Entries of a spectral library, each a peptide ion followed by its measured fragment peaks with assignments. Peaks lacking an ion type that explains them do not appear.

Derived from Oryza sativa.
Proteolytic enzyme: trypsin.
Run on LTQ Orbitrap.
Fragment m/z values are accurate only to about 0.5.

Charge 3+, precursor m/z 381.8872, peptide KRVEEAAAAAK
147.17/15.24 (y(1))
218.08/16.16 (y(2))
251.55/19.21 (y(6)^2)
268.25/20.45 (b(2)-NH3)
289.28/44.12 (y(3))
357.37/23.12 (b(6)^2)
360.26/84.91 (y(4))
428.37/37.71 (b(8)^2)
431.23/100.00 (y(5))
463.83/35.04 (b(9)^2)
490.57/13.99 (b(10)-H2O^2)
499.24/23.01 (b(10)^2 or y(10)-H2O^2)
502.43/39.09 (y(6))
508.42/52.67 (y(10)^2)
631.23/21.14 (y(7))
Est. probability: 99%